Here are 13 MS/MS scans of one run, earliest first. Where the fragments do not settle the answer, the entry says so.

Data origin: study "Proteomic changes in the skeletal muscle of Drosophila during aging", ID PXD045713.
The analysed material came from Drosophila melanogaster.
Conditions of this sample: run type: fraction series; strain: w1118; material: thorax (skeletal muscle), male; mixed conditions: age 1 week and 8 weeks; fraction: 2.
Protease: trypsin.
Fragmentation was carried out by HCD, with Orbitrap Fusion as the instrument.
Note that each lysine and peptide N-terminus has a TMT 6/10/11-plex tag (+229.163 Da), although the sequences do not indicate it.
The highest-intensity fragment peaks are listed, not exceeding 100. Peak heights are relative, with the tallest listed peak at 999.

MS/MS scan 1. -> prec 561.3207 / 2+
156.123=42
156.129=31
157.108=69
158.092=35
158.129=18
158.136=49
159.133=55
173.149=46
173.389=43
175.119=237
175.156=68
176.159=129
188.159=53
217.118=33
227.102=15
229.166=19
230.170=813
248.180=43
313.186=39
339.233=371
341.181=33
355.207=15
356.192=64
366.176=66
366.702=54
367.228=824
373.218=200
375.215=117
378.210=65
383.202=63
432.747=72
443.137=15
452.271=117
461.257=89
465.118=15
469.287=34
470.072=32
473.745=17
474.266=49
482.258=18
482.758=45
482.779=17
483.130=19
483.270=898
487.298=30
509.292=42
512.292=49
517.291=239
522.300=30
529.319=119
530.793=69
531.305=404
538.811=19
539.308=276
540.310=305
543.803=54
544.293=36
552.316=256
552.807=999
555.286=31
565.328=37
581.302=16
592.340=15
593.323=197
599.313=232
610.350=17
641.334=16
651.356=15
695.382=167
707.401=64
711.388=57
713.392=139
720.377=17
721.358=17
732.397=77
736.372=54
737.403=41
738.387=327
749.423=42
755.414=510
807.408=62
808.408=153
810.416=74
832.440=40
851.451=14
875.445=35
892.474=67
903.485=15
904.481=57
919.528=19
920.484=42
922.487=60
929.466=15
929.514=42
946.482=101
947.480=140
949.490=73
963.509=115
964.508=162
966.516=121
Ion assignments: none
Match: no confident match

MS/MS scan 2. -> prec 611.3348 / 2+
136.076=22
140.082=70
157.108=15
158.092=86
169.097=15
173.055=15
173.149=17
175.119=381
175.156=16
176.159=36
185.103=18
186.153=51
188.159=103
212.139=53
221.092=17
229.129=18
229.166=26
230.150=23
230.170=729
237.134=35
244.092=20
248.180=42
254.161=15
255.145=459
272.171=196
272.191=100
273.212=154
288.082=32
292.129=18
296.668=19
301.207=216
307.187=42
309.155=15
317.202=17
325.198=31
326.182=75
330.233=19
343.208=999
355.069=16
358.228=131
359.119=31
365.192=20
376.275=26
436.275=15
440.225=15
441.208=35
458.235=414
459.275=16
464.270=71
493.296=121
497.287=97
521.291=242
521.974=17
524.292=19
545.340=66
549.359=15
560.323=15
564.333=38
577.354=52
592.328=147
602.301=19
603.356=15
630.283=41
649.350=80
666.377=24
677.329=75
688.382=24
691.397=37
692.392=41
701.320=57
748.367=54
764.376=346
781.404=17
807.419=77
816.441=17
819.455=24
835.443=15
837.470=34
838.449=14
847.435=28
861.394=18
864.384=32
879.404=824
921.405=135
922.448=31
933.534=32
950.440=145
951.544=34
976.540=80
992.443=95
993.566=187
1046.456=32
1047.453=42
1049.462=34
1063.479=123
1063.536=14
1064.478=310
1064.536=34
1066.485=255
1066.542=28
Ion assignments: 175.12 [y1 +R], 545.34 [y5], 317.20 [b1 +S], 677.33 [b5], 748.37 [b6 +A], 847.44 [b7 +V], 157.11 [y1-H2O], 158.09 [y1-NH3], 230.17 [cleaved tag]
Match: SASSDAVTVR [low]

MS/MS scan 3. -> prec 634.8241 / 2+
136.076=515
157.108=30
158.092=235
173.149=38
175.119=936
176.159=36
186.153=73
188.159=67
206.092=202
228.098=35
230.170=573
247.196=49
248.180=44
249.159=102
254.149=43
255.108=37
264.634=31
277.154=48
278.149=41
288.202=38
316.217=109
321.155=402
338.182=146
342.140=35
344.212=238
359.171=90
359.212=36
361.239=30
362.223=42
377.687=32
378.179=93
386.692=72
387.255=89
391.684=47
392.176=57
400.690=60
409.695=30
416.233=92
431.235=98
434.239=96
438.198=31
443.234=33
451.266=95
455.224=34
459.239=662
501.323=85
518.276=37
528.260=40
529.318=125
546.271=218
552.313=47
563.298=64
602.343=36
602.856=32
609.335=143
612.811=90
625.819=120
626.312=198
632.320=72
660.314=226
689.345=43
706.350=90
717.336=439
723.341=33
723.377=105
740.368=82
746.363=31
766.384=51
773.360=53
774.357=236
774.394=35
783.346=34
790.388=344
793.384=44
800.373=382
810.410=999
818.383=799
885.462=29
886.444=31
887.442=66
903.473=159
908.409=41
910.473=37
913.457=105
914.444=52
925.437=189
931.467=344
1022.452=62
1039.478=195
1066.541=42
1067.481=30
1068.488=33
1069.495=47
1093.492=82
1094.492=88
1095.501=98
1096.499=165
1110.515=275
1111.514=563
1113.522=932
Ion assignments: 175.12 [y1 +R], 338.18 [y2 +Y], 451.27 [y3 +L], 552.31 [y4 +T], 609.34 [y5 +G], 723.38 [y6 +N], 810.41 [y7 +S], 925.44 [y8 +D], 344.21 [b1 +N], 459.24 [b2 +D], 546.27 [b3 +S], 660.31 [b4 +N], 717.34 [b5 +G], 818.38 [b6 +T], 931.47 [b7 +L], 157.11 [y1-H2O], 158.09 [y1-NH3], 321.16 [y2-NH3], 434.24 [y3-NH3], 706.35 [y6-NH3], 793.38 [y7-NH3], 908.41 [y8-NH3], 528.26 [b3-H2O], 800.37 [b6-H2O], 913.46 [b7-H2O], 914.44 [b7-NH3], 316.22 [a1], 518.28 [a3], 632.32 [a4], 689.35 [a5], 790.39 [a6], 903.47 [a7], 625.82 [precursor-H2O++], 626.31 [precursor-NH3++], 249.16 [int LY-CO], 277.15 [int LY], 136.08 [immonium Y], 230.17 [cleaved tag]
Match: NDSNGTLYR [high]
Modifications: only the fixed ones
Precursor mass error: -1.8 ppm
Share of listed intensity explained: 63%
Probable second peptide in the scan: EGIPPDQQR [z=2] - 416.23 [b2], 431.24 [y3], 529.32 [b3], 740.37 [y6], 910.47 [y8]

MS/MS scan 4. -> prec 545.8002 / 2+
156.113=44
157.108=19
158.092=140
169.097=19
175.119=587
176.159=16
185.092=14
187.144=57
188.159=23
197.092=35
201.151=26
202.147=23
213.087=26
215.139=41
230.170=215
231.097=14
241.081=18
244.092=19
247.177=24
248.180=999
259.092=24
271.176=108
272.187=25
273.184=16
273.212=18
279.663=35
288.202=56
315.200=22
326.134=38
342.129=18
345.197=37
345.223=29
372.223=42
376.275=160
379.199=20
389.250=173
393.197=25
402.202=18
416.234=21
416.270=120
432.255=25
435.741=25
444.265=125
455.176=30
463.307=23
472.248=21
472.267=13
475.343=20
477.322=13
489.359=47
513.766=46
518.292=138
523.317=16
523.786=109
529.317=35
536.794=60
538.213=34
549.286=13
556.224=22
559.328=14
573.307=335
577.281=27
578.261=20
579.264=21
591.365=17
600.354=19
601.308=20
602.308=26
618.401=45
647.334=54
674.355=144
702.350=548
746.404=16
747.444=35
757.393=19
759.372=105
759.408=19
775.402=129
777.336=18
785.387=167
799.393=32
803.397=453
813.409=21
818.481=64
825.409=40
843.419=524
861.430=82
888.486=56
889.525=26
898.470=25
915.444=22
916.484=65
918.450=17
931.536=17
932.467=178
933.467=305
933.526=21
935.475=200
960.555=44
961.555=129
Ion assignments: 175.12 [y1 +R], 288.20 [y2 +L], 389.25 [y3 +T], 518.29 [y4 +E], 746.40 [y6 +EV], 345.20 [b1 +D], 573.31 [b3 +EV], 702.35 [b4 +E], 803.40 [b5 +T], 916.48 [b6 +L], 157.11 [y1-H2O], 158.09 [y1-NH3], 271.18 [y2-NH3], 372.22 [y3-NH3], 785.39 [b5-H2O], 898.47 [b6-H2O], 674.36 [a4], 775.40 [a5], 888.49 [a6], 536.79 [precursor-H2O++], 230.17 [cleaved tag]
Match: DEVETLR [very low] or DVEETLR [very low]
These differ by one swap of neighbours.

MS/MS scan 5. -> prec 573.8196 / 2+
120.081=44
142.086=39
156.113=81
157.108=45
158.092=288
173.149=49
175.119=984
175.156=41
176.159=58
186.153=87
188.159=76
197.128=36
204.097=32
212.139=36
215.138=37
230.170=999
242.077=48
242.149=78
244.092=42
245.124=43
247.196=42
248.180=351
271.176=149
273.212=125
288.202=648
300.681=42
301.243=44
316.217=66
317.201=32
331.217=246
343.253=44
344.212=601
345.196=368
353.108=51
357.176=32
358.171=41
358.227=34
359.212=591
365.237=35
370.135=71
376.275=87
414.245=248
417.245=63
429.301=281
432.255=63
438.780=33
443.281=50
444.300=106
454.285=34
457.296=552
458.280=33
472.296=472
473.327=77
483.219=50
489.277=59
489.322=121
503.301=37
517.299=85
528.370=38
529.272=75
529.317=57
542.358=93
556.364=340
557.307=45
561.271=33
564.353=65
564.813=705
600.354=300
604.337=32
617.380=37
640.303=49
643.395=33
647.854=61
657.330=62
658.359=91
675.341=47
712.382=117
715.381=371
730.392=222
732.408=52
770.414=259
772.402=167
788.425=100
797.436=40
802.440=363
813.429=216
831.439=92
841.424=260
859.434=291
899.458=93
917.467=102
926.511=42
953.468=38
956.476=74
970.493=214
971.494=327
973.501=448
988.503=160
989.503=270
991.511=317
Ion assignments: 175.12 [y1 +R], 288.20 [y2 +L], 432.26 [y4 +GS], 675.34 [y6 +QD], 343.25 [b1 +L], 472.30 [b2 +E], 600.35 [b3 +Q], 715.38 [b4 +D], 772.40 [b5 +G], 859.43 [b6 +S], 157.11 [y1-H2O], 158.09 [y1-NH3], 271.18 [y2-NH3], 414.25 [y4-H2O], 529.27 [y5-H2O], 657.33 [y6-H2O], 454.29 [b2-H2O], 841.42 [b6-H2O], 444.30 [a2], 831.44 [a6], 564.81 [precursor-H2O++], 230.17 [cleaved tag]
Match: LEQDGSLR [fairly high]
Modifications: only the fixed ones
Precursor mass error: +0.3 ppm
Share of listed intensity explained: 40%
From protein: Fat-like cadherin-related tumor suppressor homolog (kug, Q9VW71)

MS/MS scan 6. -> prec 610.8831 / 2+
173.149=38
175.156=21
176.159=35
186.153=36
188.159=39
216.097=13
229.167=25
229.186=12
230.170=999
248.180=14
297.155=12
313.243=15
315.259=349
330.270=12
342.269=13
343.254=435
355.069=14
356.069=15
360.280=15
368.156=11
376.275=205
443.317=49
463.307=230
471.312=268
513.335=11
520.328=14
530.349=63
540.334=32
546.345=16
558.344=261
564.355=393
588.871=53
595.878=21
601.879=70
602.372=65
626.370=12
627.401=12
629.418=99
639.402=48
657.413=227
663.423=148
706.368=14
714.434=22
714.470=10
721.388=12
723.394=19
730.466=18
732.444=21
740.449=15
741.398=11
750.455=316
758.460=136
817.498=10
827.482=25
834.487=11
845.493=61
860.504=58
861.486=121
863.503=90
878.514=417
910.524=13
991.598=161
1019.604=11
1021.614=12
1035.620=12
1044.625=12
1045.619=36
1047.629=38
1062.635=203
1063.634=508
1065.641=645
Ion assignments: 376.28 [y1 +K], 463.31 [y2 +S], 663.42 [y4 +LS], 750.46 [y5 +S], 878.51 [y7 +AG], 343.25 [b1 +L], 471.31 [b3 +AG], 558.34 [b4 +S], 758.46 [b6 +LS], 845.49 [b7 +S], 732.44 [y5-H2O], 860.50 [y7-H2O], 861.49 [y7-NH3], 540.33 [b4-H2O], 740.45 [b6-H2O], 827.48 [b7-H2O], 315.26 [a1], 443.32 [a3], 530.35 [a4], 730.47 [a6], 817.50 [a7], 601.88 [precursor-H2O++], 602.37 [precursor-NH3++], 216.10 [int AGS], 230.17 [cleaved tag]
Match: LAGSLSSK [low]

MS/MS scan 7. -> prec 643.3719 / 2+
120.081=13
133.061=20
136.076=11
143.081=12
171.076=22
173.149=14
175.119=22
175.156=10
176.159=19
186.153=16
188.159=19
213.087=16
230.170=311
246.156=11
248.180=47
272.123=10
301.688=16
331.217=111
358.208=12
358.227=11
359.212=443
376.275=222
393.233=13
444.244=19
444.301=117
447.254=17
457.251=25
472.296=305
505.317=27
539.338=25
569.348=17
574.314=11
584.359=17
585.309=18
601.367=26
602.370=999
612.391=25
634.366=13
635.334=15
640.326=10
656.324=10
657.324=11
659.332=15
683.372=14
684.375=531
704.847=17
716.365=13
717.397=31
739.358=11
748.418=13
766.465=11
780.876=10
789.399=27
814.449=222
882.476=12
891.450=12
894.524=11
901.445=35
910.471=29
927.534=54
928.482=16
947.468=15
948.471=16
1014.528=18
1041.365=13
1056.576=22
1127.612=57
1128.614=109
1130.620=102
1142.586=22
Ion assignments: 376.28 [y1 +K], 505.32 [y2 +E], 602.37 [y3 +P], 717.40 [y4 +D], 814.45 [y5 +P], 927.53 [y6 +L], 359.21 [b1 +E], 472.30 [b2 +L], 569.35 [b3 +P], 684.38 [b4 +D], 910.47 [b6 +PE], 584.36 [y3-H2O], 331.22 [a1], 444.30 [a2], 882.48 [a6], 634.37 [precursor-H2O++], 213.09 [int PD], 230.17 [cleaved tag]
Match: ELPDPEK [fairly high]
Modifications: only the fixed ones
Precursor mass error: -3.0 ppm
Share of listed intensity explained: 76%

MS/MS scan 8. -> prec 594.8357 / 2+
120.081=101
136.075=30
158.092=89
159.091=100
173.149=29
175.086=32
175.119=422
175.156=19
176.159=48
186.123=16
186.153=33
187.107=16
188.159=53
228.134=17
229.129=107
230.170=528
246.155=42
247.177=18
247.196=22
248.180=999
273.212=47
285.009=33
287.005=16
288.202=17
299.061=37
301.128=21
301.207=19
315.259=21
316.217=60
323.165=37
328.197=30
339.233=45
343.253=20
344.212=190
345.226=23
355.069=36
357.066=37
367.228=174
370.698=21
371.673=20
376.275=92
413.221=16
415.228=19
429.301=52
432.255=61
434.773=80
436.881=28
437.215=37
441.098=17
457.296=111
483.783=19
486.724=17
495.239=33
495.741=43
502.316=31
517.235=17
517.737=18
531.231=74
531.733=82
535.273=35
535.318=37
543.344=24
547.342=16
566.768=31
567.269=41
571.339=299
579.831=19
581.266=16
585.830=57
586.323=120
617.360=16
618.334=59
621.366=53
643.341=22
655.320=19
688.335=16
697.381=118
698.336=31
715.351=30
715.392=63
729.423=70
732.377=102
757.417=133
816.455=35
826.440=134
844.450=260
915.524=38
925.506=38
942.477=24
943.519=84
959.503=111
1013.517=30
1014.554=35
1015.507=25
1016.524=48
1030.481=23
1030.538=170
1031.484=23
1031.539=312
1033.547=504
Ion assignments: 175.12 [y1 +R], 246.16 [y2 +A], 345.23 [y3 +V], 432.26 [y4 +S], 618.33 [y5 +W], 732.38 [y6 +N], 344.21 [b1 +N], 457.30 [b2 +L], 571.34 [b3 +N], 757.42 [b4 +W], 844.45 [b5 +S], 943.52 [b6 +V], 1014.55 [b7 +A], 158.09 [y1-NH3], 229.13 [y2-NH3], 328.20 [y3-NH3], 415.23 [y4-NH3], 715.35 [y6-NH3], 826.44 [b5-H2O], 925.51 [b6-H2O], 316.22 [a1], 429.30 [a2], 543.34 [a3], 729.42 [a4], 816.46 [a5], 915.52 [a6], 585.83 [precursor-H2O++], 586.32 [precursor-NH3++], 159.09 [immonium W], 230.17 [cleaved tag]
Match: NLNWSVAR [high]
Modifications: only the fixed ones
Precursor mass error: -3.8 ppm
Share of listed intensity explained: 43%
From protein: GH11223p (Dmel\CG33120, Q9VJ41)

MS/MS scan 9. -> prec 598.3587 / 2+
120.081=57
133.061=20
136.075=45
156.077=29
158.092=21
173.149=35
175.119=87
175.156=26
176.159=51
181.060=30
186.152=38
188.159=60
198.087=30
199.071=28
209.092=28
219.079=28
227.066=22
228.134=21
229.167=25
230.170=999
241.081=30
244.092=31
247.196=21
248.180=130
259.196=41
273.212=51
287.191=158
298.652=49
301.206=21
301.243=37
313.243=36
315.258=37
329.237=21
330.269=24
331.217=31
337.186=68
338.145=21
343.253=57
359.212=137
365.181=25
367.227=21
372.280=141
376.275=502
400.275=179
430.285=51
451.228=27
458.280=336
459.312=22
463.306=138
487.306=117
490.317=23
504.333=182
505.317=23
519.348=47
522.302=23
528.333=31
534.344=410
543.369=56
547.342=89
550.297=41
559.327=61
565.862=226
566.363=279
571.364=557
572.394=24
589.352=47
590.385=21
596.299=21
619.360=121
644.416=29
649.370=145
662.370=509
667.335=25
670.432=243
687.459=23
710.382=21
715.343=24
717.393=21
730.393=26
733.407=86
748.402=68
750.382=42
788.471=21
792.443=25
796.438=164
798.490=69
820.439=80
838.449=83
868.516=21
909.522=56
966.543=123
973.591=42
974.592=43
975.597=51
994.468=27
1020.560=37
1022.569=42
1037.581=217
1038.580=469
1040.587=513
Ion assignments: 376.28 [y1 +K], 534.34 [y3 +SA], 649.37 [y4 +D], 796.44 [y5 +F], 909.52 [y6 +L], 287.19 [b1 +G], 400.28 [b2 +L], 547.34 [b3 +F], 662.37 [b4 +D], 820.44 [b6 +SA], 430.29 [y2-NH3], 259.20 [a1], 372.28 [a2], 519.35 [a3], 792.44 [a6], 589.35 [precursor-H2O++], 120.08 [immonium F], 230.17 [cleaved tag]
Match: GLFDSAK [low] or GLFDASK [very low]
These differ by one swap of neighbours.

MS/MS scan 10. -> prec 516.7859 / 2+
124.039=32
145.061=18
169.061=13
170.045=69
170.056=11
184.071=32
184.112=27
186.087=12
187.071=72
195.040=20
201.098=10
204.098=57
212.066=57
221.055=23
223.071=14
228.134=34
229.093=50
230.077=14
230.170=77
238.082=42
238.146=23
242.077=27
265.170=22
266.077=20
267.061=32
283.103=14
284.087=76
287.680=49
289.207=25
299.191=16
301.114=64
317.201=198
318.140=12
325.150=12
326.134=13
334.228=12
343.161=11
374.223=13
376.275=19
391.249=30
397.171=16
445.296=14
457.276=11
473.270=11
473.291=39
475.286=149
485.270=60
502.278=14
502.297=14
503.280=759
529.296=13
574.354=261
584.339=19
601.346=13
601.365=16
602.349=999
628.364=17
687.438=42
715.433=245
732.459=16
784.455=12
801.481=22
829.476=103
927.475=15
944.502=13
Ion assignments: 204.10 [y2 +NA], 318.14 [y3 +N], 317.20 [b1 +S], 503.28 [b2 +W], 602.35 [b3 +V], 715.43 [b4 +I], 829.48 [b5 +N], 186.09 [y2-H2O], 187.07 [y2-NH3], 301.11 [y3-NH3], 485.27 [b2-H2O], 584.34 [b3-H2O], 289.21 [a1], 475.29 [a2], 574.35 [a3], 687.44 [a4], 801.48 [a5], 201.10 [int NN-CO], 228.13 [int IN], 229.09 [int NN], 230.17 [cleaved tag]
Match: SWVINNA [medium]

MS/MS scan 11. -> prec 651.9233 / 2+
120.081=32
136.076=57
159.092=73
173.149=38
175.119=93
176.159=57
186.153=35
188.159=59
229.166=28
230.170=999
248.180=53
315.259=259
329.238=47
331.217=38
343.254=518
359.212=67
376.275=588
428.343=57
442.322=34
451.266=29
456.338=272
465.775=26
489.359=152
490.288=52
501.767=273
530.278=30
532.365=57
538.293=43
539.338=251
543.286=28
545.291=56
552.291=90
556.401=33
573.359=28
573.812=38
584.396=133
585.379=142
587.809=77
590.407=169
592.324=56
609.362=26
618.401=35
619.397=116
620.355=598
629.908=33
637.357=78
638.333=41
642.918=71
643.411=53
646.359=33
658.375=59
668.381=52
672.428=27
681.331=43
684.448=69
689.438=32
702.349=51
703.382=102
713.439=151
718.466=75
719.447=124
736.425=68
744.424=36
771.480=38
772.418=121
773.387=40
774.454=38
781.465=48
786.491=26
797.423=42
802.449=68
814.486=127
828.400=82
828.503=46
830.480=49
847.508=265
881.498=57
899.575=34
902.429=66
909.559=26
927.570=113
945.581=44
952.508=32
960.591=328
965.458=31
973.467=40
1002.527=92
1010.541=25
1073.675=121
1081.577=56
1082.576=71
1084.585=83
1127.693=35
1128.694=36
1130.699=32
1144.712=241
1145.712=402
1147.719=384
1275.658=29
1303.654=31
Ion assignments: 376.28 [y1 +K], 489.36 [y2 +L], 590.41 [y3 +T], 719.45 [y4 +E], 847.51 [y5 +Q], 960.59 [y6 +L], 343.25 [b1 +L], 456.34 [b2 +L], 584.40 [b3 +Q], 713.44 [b4 +E], 814.49 [b5 +T], 927.57 [b6 +L], 830.48 [y5-NH3], 909.56 [b6-H2O], 315.26 [a1], 428.34 [a2], 556.40 [a3], 786.49 [a5], 899.58 [a6], 642.92 [precursor-H2O++], 643.41 [precursor-NH3++], 230.17 [cleaved tag]
Match: LLQETLK [medium] or LLEQTLK [very low]
More than one sequence is compatible with the scan.

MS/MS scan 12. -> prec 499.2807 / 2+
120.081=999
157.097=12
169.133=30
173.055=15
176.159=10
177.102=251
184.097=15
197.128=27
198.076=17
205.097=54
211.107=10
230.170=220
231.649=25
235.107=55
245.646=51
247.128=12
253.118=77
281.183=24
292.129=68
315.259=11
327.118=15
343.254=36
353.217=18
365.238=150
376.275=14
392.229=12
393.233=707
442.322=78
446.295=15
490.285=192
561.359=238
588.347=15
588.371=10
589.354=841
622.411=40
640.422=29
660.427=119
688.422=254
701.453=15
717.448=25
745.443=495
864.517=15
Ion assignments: 253.12 [y2 +FS], 393.23 [b1 +Y], 490.29 [b2 +P], 589.35 [b3 +V], 688.42 [b4 +V], 745.44 [b5 +G], 235.11 [y2-H2O], 292.13 [y3-H2O], 365.24 [a1], 561.36 [a3], 660.43 [a4], 717.45 [a5], 157.10 [int VG], 169.13 [int PV-CO], 177.10 [int GF-CO], 197.13 [int PV], 205.10 [int GF], 353.22 [int PVVG], 120.08 [immonium F], 230.17 [cleaved tag]
Match: YPVVGFS [low]

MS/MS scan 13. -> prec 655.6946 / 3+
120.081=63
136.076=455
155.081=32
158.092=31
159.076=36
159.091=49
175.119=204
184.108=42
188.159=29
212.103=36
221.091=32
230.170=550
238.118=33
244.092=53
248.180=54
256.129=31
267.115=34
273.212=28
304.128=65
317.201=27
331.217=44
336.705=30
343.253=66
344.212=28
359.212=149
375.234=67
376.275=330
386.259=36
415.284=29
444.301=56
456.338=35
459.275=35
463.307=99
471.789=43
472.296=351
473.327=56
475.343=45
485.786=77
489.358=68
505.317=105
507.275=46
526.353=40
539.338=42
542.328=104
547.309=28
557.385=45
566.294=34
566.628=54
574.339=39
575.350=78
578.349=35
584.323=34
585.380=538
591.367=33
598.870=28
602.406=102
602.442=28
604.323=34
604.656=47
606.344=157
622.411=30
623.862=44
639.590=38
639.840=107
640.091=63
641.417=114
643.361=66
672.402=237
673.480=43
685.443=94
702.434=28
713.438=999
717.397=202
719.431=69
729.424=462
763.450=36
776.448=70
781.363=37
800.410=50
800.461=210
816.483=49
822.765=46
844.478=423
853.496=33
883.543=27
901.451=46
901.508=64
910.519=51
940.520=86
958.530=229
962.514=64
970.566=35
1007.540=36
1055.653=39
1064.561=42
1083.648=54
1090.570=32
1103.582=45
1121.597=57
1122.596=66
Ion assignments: 175.12 [y1 +R], 375.23 [y3 +TV], 575.35 [y5 +TV], 672.40 [y6 +P], 336.71 [y6++], 729.42 [y7 +G], 800.46 [y8 +A], 901.51 [y9 +T], 958.53 [y10 +G], 1121.60 [y11 +Y], 359.21 [b1 +E], 472.30 [b2 +L], 585.38 [b3 +L], 713.44 [b4 +Q], 844.48 [b5 +M], 1007.54 [b6 +Y], 1064.56 [b7 +G], 158.09 [y1-NH3], 940.52 [y10-H2O], 1103.58 [y11-H2O], 331.22 [a1], 444.30 [a2], 557.39 [a3], 685.44 [a4], 816.48 [a5], 155.08 [int GP], 159.08 [int GT], 221.09 [int YG], 238.12 [int GPT-H2O], 256.13 [int GPT], 136.08 [immonium Y], 230.17 [cleaved tag], 1122.60 [y11 M+1]
Match: ELLQMYGTAGPTVTVR [high]
Modifications: only the fixed ones
Precursor mass error: +0.8 ppm
Share of listed intensity explained: 60%
From protein: Grik, isoform C (Grik, A0A0B4KHJ0)